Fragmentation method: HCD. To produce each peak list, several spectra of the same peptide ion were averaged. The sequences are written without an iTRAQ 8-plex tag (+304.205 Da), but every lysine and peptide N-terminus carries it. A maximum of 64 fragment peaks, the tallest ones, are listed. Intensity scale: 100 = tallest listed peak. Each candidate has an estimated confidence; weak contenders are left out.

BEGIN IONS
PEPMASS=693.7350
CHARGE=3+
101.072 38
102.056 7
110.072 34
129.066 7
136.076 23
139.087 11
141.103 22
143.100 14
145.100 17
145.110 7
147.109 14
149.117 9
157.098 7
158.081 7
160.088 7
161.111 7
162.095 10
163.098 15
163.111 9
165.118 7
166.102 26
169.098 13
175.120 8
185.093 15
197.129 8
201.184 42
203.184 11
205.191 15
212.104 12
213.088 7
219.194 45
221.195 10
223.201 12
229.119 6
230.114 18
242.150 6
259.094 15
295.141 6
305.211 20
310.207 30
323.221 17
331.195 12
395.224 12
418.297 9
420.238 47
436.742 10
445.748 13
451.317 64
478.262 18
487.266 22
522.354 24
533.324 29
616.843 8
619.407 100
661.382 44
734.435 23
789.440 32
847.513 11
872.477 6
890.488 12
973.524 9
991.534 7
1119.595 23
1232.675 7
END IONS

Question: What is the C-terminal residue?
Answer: Lysine, symbol K.

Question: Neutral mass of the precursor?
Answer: (m/z − 1.00728) × 3 = 2078.183 Da.

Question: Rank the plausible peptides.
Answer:
- DLQQTTQLLDPAK (confidence 0.99)

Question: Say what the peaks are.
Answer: 451.317 (y1) | 522.354 (y2) | 619.407 (y3) | 310.207 (y3 2+) | 734.435 (y4) | 847.513 (y5) | 420.238 (b1) | 533.324 (b2) | 661.382 (b3) | 789.440 (b4) | 890.488 (b5) | 991.534 (b6) | 1119.595 (b7) | 1232.675 (b8) | 872.477 (b5-H2O) | 973.524 (b6-H2O) | 141.103 (int PA-CO) | 169.098 (int PA) | 185.093 (int DP-CO) | 212.104 (int QT-H2O) | 213.088 (int DP) | 229.119 (int LD) | 230.114 (int QT) | 242.150 (int LQ) | 101.072 (Q immonium) | 305.211 (cleaved tag)